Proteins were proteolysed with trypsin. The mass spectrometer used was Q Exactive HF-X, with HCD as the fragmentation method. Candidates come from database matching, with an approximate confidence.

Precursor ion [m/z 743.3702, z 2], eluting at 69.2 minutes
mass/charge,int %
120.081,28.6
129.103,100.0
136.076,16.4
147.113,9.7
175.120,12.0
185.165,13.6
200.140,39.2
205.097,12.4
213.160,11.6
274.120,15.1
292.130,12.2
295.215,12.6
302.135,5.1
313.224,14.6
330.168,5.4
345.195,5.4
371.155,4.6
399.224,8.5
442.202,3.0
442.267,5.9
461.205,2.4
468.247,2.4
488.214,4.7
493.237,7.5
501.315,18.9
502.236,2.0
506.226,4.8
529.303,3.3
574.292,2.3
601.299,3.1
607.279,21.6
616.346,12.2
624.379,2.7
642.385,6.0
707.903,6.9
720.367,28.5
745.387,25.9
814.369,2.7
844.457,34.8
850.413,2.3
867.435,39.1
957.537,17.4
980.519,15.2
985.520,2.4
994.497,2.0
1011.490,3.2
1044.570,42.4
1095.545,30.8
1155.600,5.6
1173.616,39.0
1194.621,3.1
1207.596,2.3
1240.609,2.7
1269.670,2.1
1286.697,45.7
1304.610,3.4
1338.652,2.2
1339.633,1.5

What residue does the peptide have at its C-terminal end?
Arginine, R.

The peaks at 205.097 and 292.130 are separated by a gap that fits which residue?
Delta = 87.033; match: serine (S) (residue mass 87.032).

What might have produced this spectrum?
FGSVDLFINGSSSR
Certainty: 0.99

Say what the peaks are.
867.435,y8
1095.545,y10
120.081,Imm-F
720.367,y7
607.279,y6
980.519,y9
274.120,b3-H2O
205.097,b2
292.130,b3
175.120,y1
493.237,y5
302.135,SVD internal
506.226,b5
488.214,b5-H2O
1194.621,y11
601.299,b6-H2O
850.413,y8-NH3

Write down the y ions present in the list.
y1, y5, y6, y7, y8, y9, y10 and y11.